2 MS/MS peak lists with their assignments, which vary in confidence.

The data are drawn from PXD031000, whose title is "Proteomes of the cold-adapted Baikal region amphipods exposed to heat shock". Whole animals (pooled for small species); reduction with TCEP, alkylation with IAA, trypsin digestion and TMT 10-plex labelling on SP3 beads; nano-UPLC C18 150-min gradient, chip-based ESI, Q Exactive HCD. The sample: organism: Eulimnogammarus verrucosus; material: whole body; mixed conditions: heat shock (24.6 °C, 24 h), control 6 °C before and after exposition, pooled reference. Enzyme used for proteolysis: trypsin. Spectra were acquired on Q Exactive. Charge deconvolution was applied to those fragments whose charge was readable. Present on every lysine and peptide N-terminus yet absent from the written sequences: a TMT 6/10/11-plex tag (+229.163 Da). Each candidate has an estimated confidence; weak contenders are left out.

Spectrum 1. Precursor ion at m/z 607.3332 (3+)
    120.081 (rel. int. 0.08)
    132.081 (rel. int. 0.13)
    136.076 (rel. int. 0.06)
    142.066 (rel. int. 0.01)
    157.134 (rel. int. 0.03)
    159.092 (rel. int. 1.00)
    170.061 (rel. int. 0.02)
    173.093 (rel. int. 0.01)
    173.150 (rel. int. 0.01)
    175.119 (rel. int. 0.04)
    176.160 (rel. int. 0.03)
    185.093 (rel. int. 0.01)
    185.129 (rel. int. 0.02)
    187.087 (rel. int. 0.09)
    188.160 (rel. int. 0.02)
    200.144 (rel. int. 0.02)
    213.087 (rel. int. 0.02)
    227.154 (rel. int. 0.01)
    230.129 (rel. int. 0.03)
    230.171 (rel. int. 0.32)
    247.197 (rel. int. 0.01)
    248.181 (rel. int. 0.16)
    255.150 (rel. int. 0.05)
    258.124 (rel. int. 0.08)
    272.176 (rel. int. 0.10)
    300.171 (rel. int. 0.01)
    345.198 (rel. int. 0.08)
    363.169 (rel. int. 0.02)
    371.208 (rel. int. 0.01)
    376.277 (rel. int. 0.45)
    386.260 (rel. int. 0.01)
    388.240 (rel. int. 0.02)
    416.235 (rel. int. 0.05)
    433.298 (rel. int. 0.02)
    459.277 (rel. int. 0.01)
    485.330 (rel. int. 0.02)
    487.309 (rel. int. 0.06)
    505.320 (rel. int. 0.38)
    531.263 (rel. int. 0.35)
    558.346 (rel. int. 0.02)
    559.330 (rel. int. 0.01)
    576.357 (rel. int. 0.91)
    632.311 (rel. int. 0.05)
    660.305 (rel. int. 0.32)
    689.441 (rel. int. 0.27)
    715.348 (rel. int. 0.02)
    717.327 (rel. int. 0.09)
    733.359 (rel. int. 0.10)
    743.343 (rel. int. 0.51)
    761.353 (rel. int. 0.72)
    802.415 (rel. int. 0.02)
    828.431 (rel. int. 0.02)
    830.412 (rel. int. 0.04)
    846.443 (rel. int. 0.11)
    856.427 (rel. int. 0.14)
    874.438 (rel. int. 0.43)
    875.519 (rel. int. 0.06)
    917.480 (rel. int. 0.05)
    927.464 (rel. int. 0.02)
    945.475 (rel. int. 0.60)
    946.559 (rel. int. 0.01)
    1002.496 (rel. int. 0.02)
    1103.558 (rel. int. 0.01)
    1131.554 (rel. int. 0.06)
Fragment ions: y1 +K = 376.277 | y2 +E = 505.320 | y3 +A = 576.357 | y4 +I = 689.441 | y5 +W = 875.519 | y6 +A = 946.559 | b1 +D = 345.198 | b2 +A = 416.235 | b3 +D = 531.263 | b4 +E = 660.305 | b5 +T = 761.353 | b6 +I = 874.438 | b7 +A = 945.475 | b8 +W = 1131.554 | y2-H2O = 487.309 | y3-H2O = 558.346 | y3-NH3 = 559.330 | b5-H2O = 743.343 | b6-H2O = 856.427 | b7-H2O = 927.464 | a2 = 388.240 | a4 = 632.311 | a5 = 733.359 | a6 = 846.443 | a7 = 917.480 | a8 = 1103.558 | internal IA-CO = 157.134 | internal IA = 185.129 | internal AW-CO = 230.129 | internal AW = 258.124 | internal WI-CO = 272.176 | internal WI = 300.171 | internal IAW = 371.208 | imm W = 159.092 | whole tag = 230.171
Top candidate: DADETIAWIAEK
Certainty: 99%
Could also be: nothing close
Theoretical neutral mass: 1818.9769 Da
Backbone bonds with an ion: 11 of 11
Observed mass: 1818.978 Da
Order not shown by the fragments: none

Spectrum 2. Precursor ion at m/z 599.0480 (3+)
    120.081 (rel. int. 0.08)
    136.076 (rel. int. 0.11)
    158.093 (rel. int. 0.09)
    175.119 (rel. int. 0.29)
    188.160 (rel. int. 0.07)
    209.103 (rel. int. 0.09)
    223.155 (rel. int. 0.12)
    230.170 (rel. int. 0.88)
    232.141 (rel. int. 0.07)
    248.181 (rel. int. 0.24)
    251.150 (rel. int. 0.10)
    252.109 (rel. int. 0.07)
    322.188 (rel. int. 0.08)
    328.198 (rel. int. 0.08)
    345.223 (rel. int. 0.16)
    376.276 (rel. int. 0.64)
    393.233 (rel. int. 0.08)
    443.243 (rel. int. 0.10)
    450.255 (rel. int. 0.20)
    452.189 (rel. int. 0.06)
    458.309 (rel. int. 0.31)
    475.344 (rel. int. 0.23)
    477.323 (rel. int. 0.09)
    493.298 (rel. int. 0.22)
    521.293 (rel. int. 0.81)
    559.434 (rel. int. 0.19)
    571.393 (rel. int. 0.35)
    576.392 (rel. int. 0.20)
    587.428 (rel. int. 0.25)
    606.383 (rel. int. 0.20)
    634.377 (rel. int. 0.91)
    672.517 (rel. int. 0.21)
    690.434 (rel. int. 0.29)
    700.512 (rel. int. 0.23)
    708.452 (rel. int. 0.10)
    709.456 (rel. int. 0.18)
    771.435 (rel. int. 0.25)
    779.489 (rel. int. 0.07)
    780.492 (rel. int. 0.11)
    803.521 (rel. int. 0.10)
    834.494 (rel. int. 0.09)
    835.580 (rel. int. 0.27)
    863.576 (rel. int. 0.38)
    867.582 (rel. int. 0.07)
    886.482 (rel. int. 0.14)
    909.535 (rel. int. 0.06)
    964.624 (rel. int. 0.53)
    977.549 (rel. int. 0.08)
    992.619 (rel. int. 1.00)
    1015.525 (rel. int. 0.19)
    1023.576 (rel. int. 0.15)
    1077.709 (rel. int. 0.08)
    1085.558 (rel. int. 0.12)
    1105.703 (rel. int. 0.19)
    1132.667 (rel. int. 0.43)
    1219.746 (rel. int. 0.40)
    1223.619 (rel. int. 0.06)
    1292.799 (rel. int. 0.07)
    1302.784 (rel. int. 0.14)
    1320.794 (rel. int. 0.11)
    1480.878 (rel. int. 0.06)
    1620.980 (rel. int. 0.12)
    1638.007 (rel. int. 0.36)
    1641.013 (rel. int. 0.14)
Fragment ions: y1 +K = 376.276 | y4^2 +ELA = 345.223 | y6^2 +LL = 458.309 | b1 +Y = 393.233 | b4 +KEL = 992.619 | b5 +L = 1105.703 | a4 = 964.624 | a5 = 1077.709 | imm Y = 136.076 | whole tag = 230.170
Top candidate: YKELLELAK via the M+1 peak
Certainty: 45%
Could also be: YQKEVLVTK (prob. 20%)
The evidence is split between these peptides.
Observed mass: 1794.122 Da (M+1 peak)